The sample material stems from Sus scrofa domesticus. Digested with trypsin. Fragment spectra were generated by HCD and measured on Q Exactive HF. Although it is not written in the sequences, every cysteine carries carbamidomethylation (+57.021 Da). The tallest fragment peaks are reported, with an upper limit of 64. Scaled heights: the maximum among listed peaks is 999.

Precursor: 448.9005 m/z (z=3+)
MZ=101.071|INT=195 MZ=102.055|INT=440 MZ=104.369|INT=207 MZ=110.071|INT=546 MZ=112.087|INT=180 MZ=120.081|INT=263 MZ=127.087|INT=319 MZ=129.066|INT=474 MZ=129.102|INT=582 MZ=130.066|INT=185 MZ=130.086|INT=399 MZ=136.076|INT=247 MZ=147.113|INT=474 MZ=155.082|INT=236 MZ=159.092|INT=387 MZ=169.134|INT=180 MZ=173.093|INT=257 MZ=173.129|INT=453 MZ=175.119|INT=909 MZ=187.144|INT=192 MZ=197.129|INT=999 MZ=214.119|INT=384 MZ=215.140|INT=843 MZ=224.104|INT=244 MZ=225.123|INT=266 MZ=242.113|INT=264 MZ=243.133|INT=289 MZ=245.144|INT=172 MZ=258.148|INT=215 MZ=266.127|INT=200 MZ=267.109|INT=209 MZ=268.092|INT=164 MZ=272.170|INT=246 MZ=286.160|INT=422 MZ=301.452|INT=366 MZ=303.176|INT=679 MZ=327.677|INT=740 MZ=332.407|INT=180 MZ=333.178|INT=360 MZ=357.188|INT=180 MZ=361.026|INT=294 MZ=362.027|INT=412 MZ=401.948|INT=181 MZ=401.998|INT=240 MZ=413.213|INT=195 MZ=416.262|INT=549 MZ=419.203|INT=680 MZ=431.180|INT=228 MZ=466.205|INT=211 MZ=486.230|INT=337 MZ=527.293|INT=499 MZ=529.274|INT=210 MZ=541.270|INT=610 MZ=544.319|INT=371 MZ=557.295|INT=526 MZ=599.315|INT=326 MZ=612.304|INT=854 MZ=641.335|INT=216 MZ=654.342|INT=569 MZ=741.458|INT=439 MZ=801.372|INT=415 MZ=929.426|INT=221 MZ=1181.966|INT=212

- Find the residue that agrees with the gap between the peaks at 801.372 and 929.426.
  Subtraction gives 128.054, which matches the residue mass of glutamine (Q) (128.059).

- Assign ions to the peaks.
  175.119 -> y1 +R; 303.176 -> y2 +Q; 416.262 -> y3 +I; 544.319 -> y4 +Q; 357.188 -> b3 +AER; 486.230 -> b4 +E; 599.315 -> b5 +L; 801.372 -> b7 +SD; 929.426 -> b8 +Q; 527.293 -> y4-NH3; 641.335 -> y5-H2O; 173.093 -> a2; 101.071 -> imm(Q); 102.055 -> imm(E); 112.087 -> imm(R-NH3)

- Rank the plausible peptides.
  AERELSDQIQR (99%)

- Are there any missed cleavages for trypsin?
  Cleavage was missed after R3, for a total of 1.